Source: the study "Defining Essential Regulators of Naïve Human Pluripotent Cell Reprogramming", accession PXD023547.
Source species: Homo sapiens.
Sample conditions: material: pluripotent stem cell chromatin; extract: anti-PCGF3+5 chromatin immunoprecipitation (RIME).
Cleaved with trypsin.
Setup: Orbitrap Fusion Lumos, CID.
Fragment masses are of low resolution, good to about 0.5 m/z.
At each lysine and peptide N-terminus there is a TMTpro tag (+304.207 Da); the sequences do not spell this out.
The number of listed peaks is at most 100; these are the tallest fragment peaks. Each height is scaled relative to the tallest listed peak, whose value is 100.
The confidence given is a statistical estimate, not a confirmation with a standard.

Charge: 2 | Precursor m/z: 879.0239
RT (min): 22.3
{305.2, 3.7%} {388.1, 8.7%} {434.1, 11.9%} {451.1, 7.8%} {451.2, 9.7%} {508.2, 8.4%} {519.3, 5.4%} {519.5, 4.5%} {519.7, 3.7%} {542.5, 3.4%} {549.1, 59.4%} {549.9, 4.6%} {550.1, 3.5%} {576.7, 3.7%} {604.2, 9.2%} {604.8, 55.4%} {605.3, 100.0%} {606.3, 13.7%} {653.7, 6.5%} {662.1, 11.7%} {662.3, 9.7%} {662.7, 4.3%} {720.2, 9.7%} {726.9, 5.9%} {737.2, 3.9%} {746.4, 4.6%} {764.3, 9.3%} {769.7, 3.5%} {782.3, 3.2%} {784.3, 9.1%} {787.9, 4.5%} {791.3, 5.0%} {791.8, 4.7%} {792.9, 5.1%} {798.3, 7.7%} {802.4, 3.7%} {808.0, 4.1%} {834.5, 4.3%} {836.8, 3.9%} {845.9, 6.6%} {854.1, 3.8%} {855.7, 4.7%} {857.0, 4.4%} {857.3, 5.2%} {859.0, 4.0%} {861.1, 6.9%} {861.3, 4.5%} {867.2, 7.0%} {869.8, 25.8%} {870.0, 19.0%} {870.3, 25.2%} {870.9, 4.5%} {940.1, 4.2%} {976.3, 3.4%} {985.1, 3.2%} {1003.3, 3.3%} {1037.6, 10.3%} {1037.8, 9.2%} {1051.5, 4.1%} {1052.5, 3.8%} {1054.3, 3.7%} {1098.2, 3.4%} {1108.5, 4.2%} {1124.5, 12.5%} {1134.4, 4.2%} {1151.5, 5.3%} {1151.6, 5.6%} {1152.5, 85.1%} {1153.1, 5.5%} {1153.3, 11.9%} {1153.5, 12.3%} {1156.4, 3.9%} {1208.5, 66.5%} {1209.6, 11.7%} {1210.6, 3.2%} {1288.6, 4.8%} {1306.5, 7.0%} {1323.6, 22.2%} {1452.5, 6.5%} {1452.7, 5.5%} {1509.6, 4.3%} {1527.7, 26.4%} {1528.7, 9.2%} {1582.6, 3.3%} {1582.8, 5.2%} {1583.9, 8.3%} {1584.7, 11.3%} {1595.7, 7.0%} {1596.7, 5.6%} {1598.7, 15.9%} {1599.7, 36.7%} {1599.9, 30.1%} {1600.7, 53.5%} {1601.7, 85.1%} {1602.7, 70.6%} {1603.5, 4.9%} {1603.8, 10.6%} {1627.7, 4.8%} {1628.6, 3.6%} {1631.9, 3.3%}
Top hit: EDGNKPGK [0.99]
Modifications: only the fixed ones
Elemental formula: C58[13C]21H132N14[15N]6O23
Calculated monoisotopic mass: 1756.0301 Da
Bonds covered: 7 of 7
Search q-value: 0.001
Source protein: Immunoglobulin G-binding protein A (spa, P38507)
Taxon: Staphylococcus aureus
Precursor neutral mass: 1756.033 Da
Residues whose order the peaks leave open: none
Fragment annotation: b1 434.1, y1 451.2, y2 508.2, y4^2+ 519.3, b2 549.1, b2 iso1 549.9, y6^2+ 604.8, y3 605.3, y7^2+ 662.3, b4 720.2, p-18^2+ 869.8, y4 1037.6, a5 1124.5, b5-18 1134.4, y5 1151.6, b5 1152.5, y6 1208.5, y6 iso1 1209.6, b7-18 1288.6, b7 1306.5, y7 1323.6